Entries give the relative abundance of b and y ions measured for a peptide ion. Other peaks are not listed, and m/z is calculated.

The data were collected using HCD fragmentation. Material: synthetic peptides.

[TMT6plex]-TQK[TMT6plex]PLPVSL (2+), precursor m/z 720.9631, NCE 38
219.13 <5> [y2]
331.22 <6> [b1]
415.26 <14> [y4]
457.30 <7> [b4++]
459.28 <7> [b2]
513.84 <100> [b5++]
562.37 <11> [b6++]
611.90 <42> [b7++]
625.39 <3> [y6]
655.42 <16> [b8++]
816.53 <9> [b3]
913.59 <2> [b4]
982.65 <2> [y7]
1026.67 <10> [b5]
1110.71 <1> [y8]

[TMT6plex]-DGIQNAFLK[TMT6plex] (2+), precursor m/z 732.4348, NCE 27
345.20 <63> [b1]
376.28 <100> [y1]
402.22 <25> [b2]
489.36 <45> [y2]
515.30 <70> [b3]
636.43 <55> [y3]
643.36 <52> [b4]
707.47 <37> [y4]
757.40 <47> [b5]
821.51 <51> [y5]
828.44 <54> [b6]
949.57 <61> [y6]
975.51 <55> [b7]
1062.65 <7> [y7]
1088.59 <53> [b8]
1119.67 <74> [y8]

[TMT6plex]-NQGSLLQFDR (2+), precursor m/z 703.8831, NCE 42
175.12 <100> [y1]
290.15 <7> [y2]
344.21 <31> [b1]
437.21 <7> [y3]
472.27 <13> [b2]
529.29 <16> [b3]
565.27 <7> [y4]
616.33 <51> [b4]
678.36 <7> [y5]
729.41 <40> [b5]
791.44 <4> [y6]
842.49 <14> [b6]
878.47 <3> [y7]
935.49 <8> [y8]
970.55 <6> [b7]
1063.55 <4> [y9]

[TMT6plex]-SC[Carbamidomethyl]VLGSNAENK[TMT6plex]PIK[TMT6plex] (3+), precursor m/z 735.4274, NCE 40
317.20 <23> [b1]
376.28 <95> [y1]
472.34 <9> [y4++]
477.23 <45> [b2]
489.36 <9> [y2]
529.36 <19> [y5++]
576.30 <41> [b3]
586.41 <100> [y3]
593.88 <4> [y6++]
629.40 <3> [y7++]
686.42 <3> [y8++]
689.39 <33> [b4]
729.94 <4> [y9++]
746.41 <14> [b5]
758.45 <12> [y10++]
809.93 <13> [b11++]
814.99 <9> [y11++]
833.44 <14> [b6]
915.00 <3> [b13++]
943.67 <8> [y4]
947.48 <20> [b7]
1018.52 <12> [b8]
1057.71 <7> [y5]
1147.56 <12> [b9]
1261.60 <12> [b10]
1515.89 <3> [y10]

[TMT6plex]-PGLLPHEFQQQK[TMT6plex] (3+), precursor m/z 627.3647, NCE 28
316.70 <2> [y3++]
376.28 <36> [y1]
380.73 <3> [y4++]
422.77 <52> [b6++]
487.29 <100> [b7++]
497.33 <14> [b3]
504.33 <37> [y2]
518.78 <4> [y6++]
560.82 <37> [b8++]
587.31 <3> [y7++]
610.41 <69> [b4]
624.85 <54> [b9++]
632.39 <52> [y3]
635.84 <23> [y8++]
688.88 <25> [b10++]
707.47 <4> [b5]
752.91 <7> [b11++]
760.45 <30> [y4]
844.52 <11> [b6]
907.52 <33> [y5]
973.57 <4> [b7]
1036.56 <13> [y6]
1120.64 <2> [b8]
1173.62 <3> [y7]

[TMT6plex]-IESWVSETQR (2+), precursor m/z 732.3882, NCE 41
175.12 <100> [y1]
303.18 <20> [y2]
343.25 <62> [b1]
404.23 <52> [y3]
472.30 <84> [b2]
533.27 <9> [y4]
559.33 <99> [b3]
620.30 <18> [y5]
719.37 <15> [y6]
745.41 <83> [b4]
844.48 <37> [b5]
905.45 <13> [y7]
931.51 <20> [b6]
992.48 <38> [y8]
1060.55 <11> [b7]
1121.52 <26> [y9]
1161.60 <2> [b8]

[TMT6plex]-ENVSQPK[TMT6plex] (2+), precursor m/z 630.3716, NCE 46
359.21 <36> [b1]
376.28 <30> [y1]
473.26 <55> [b2]
473.33 <100> [y2]
572.32 <27> [b3]
659.36 <26> [b4]
688.42 <12> [y4]
787.41 <23> [b5]
901.53 <6> [y6]

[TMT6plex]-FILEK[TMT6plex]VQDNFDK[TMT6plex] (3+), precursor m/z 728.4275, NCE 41
376.28 <100> [y1]
490.32 <24> [b2]
491.30 <17> [y2]
545.36 <11> [b5++]
594.89 <5> [b6++]
603.41 <14> [b3]
638.37 <8> [y3]
658.92 <3> [b7++]
716.43 <12> [b8++]
732.45 <14> [b4]
752.41 <17> [y4]
773.46 <3> [b9++]
790.94 <3> [y9++]
867.44 <7> [y5]
995.50 <6> [y6]
1094.57 <3> [y7]

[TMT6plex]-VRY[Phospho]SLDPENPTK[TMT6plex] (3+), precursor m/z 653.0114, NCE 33
287.69 <7> [y3++]
344.71 <2> [y4++]
376.28 <4> [y1]
457.76 <5> [y6++]
464.75 <2> [b5++]
477.32 <4> [y2]
522.26 <100> [b6++]
570.79 <2> [b7++]
574.38 <21> [y3]
635.31 <10> [b8++]
688.42 <8> [y4]
692.33 <15> [b9++]
817.46 <1> [y5]
914.51 <20> [y6]
1043.51 <7> [b6]
1269.61 <1> [b8]

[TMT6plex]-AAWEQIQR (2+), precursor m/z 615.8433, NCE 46
175.12 <80> [y1]
301.21 <66> [b1]
303.18 <16> [y2]
372.24 <100> [b2]
416.26 <7> [y3]
544.32 <22> [y4]
558.32 <74> [b3]
673.36 <6> [y5]
687.37 <71> [b4]
815.42 <30> [b5]
859.44 <5> [y6]
930.48 <7> [y7]

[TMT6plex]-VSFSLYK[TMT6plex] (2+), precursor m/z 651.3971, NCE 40
329.24 <100> [b1]
376.28 <100> [y1]
416.27 <78> [b2]
539.34 <85> [y2]
563.34 <45> [b3]
650.37 <92> [b4]
652.42 <58> [y3]
739.46 <45> [y4]
763.46 <46> [b5]
886.52 <21> [y5]
926.52 <19> [b6]
973.56 <55> [y6]

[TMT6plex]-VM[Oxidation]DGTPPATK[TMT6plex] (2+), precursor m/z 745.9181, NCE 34
329.24 <24> [b1]
371.74 <6> [y5++]
376.28 <18> [y1]
476.27 <4> [b2]
477.32 <13> [y2]
548.36 <3> [y3]
591.30 <37> [b3]
645.41 <10> [y4]
648.32 <4> [b4]
742.47 <100> [y5]
749.37 <30> [b5]
843.51 <4> [y6]
900.54 <58> [y7]
1015.56 <8> [y8]
1115.56 <2> [b9]
1162.60 <8> [y9]